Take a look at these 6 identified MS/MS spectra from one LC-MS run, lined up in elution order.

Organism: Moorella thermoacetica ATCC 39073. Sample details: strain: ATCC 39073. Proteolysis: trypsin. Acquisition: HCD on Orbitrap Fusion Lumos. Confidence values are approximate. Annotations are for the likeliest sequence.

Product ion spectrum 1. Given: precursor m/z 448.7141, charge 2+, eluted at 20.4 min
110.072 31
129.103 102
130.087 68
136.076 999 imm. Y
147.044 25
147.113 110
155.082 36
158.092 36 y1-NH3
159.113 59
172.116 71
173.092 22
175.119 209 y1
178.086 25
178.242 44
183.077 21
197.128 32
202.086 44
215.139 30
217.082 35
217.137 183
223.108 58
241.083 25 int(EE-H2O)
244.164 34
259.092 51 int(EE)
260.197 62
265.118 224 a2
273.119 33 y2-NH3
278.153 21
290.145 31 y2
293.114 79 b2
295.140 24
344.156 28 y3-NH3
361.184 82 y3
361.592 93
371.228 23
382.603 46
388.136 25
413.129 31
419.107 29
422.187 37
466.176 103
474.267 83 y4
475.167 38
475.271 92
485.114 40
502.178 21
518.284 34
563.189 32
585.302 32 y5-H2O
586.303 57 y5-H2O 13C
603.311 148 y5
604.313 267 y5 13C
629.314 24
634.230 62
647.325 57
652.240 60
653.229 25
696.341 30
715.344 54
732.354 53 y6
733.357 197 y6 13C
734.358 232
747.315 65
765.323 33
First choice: YEELADR selected as M+1 (99%)
Backbone bonds with an ion: 6 of 6; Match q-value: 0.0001; Stretches of unproven order: none

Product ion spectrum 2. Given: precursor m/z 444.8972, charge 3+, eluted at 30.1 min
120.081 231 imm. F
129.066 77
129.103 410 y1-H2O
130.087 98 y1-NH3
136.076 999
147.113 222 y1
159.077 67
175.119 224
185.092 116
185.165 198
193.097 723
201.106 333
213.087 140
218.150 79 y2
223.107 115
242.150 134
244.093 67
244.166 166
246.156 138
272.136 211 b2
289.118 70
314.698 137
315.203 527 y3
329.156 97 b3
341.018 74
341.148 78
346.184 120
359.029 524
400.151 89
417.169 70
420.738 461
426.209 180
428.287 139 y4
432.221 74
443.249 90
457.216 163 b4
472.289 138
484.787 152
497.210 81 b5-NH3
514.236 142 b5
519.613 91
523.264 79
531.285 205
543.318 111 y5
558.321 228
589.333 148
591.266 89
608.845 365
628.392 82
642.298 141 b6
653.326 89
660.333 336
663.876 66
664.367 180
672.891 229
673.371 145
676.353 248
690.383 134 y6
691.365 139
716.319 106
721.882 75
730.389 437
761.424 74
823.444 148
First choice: RDGQGQFDLPAK selected as M+1 (99%)
Backbone bonds with an ion: 10 of 11; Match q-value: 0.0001; Stretches of unproven order: R1-D2

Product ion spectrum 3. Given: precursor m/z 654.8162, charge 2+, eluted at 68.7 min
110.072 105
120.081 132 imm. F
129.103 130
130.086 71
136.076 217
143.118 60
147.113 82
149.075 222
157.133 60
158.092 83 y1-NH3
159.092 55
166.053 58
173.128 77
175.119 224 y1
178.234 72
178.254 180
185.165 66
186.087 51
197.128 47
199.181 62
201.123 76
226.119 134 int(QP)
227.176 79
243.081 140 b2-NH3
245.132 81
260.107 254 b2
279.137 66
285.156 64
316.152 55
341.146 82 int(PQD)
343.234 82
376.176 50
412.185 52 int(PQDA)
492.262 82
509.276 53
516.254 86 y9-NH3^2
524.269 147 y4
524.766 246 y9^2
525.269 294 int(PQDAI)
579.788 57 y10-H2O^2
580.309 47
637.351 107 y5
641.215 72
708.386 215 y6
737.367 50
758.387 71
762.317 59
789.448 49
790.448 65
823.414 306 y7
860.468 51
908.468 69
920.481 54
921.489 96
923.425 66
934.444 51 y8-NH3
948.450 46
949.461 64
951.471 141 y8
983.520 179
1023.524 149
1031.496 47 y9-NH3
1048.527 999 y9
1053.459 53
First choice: MQPQDAIFMAR selected as M+1 (99%)
Backbone bonds with an ion: 7 of 10; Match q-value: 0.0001; Protein: Riboflavin biosynthesis protein RibD (Moth_0915, Q2RK07); Stretches of unproven order: M1-Q2, F8-A10

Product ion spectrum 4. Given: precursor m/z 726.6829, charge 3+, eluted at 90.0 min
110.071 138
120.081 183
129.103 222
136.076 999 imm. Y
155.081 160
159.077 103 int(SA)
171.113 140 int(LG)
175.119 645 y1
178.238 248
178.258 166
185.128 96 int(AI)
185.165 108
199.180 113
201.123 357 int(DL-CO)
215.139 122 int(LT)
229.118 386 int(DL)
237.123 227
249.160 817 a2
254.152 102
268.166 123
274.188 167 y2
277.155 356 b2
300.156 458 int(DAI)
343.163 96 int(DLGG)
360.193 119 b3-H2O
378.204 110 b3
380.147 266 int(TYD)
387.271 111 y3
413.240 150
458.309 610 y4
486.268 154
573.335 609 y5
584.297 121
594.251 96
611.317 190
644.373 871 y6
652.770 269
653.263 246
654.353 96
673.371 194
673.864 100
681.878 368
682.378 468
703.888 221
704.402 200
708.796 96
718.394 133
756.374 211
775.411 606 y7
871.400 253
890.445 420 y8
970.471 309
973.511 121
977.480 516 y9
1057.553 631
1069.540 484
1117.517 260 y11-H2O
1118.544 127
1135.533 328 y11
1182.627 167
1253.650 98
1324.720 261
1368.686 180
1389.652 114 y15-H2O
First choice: YLTYDLGGSAGTSDMADAIVR selected as M+2 (99%)
Backbone bonds with an ion: 12 of 20; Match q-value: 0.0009; Stretches of unproven order: Y1-L2, Y4-A10, G11-T12

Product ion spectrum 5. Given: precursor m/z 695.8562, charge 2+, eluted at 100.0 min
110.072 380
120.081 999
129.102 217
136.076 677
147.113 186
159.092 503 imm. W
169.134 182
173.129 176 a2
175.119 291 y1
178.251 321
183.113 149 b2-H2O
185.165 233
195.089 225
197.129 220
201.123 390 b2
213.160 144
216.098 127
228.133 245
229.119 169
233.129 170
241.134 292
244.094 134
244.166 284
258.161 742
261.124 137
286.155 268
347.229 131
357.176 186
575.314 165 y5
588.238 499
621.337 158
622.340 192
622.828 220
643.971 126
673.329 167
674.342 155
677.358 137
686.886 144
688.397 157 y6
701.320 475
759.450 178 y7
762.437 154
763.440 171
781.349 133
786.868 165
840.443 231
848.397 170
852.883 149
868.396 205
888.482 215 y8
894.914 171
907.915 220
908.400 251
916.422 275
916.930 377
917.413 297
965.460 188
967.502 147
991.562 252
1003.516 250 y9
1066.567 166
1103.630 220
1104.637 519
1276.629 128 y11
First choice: ISWDEALDTIAR selected as M+1 (99%)
Backbone bonds with an ion: 8 of 11; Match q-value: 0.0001; Stretches of unproven order: D8-A11

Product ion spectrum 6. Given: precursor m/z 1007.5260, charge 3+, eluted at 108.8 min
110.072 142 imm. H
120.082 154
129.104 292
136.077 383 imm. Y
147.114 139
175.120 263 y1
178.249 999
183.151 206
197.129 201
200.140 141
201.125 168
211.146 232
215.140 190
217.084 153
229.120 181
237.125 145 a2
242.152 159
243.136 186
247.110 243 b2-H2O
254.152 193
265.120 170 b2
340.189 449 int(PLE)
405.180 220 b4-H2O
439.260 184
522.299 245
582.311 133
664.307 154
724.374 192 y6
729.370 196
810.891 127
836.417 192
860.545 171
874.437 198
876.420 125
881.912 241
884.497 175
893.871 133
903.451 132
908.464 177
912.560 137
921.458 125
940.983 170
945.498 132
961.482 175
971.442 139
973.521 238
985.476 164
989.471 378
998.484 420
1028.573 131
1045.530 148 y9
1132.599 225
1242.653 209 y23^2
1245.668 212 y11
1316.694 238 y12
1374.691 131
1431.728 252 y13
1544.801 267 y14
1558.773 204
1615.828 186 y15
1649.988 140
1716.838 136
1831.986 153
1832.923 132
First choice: YTASLPLEVTIDTALDALSHAIEGYLSR selected as M+1 (90%)
Backbone bonds with an ion: 10 of 27; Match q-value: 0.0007; Stretches of unproven order: Y1-T2, A3-L5, P6-T13, L18-S19, H20-I22, E23-S27